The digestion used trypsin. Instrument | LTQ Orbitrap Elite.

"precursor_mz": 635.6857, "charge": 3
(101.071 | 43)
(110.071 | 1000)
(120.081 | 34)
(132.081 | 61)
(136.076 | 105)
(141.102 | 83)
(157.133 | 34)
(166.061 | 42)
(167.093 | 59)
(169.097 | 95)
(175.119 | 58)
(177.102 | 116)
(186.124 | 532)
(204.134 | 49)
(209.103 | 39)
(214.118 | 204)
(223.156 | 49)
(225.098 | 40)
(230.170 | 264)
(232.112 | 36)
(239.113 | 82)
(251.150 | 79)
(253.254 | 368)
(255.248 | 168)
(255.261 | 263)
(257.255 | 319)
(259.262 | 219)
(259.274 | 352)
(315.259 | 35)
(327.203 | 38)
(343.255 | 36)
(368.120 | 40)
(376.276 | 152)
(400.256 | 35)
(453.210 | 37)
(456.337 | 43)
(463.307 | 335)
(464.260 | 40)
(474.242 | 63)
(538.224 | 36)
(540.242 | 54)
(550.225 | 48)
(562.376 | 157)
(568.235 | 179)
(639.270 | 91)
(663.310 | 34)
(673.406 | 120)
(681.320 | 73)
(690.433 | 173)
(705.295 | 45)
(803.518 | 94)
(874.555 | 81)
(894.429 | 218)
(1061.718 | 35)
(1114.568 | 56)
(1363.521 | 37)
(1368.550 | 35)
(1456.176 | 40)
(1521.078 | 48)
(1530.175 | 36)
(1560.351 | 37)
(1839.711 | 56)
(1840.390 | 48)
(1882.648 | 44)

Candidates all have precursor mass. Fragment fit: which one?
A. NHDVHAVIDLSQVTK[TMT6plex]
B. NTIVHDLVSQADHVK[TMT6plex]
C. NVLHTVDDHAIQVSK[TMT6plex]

Selected: C, NVLHTVDDHAIQVSK[TMT6plex]. Looking at matched b and y ions, we get 2 for A, 1 for B and 10 for C.

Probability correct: 99%
Ion assignments:
| m/z | ion |
|---|---|
| 101.07 | immonium Q |
| 110.07 | immonium H |
| 186.12 | a2 |
| 209.10 | int(HA) |
| 214.12 | b2 |
| 223.16 | int(LH-CO) |
| 230.17 | cleaved tag |
| 239.11 | int(HT) |
| 251.15 | int(LH) |
| 327.20 | b3 |
| 368.12 | int(DDH) |
| 376.28 | y1 |
| 453.21 | int(HTVD) |
| 463.31 | y2 |
| 464.26 | b4 |
| 562.38 | y3 |
| 673.41 | y4-NH3 |
| 690.43 | y4 |
| 803.52 | y5 |
| 874.56 | y6 |
| 894.43 | b8 |